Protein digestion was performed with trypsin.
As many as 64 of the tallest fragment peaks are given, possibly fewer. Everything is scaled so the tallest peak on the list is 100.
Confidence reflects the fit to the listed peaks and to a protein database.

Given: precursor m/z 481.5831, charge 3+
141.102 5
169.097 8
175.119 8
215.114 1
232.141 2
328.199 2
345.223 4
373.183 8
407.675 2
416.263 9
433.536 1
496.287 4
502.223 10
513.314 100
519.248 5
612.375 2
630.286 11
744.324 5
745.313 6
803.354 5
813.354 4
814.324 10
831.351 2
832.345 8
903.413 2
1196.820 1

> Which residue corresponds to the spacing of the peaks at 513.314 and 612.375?
Between the peaks lies a gap of 99.061, matching valine (V), for which the residue mass is 99.068.

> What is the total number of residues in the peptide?
It has 13 residues.

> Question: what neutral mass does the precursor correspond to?
With 1.00728 as the proton mass, (m/z − 1.00728) × 3 = 1441.727 Da.

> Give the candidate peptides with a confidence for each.
1. RTDEQNSVPALGR 0.99

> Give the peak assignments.
513.314 [y5], 630.286 [b5], 814.324 [b7-NH3], 502.223 [b4], 416.263 [y4], 175.119 [y1], 373.183 [b3], 169.097 [internal PA], 141.102 [internal PA-CO], 744.324 [b6], 345.223 [y3], 813.354 [b7-H2O], 496.287 [y5-NH3], 831.351 [b7], 328.199 [y3-NH3], 232.141 [y2], 612.375 [y6], 407.675 [b7-NH3(2+)], 215.114 [y2-NH3]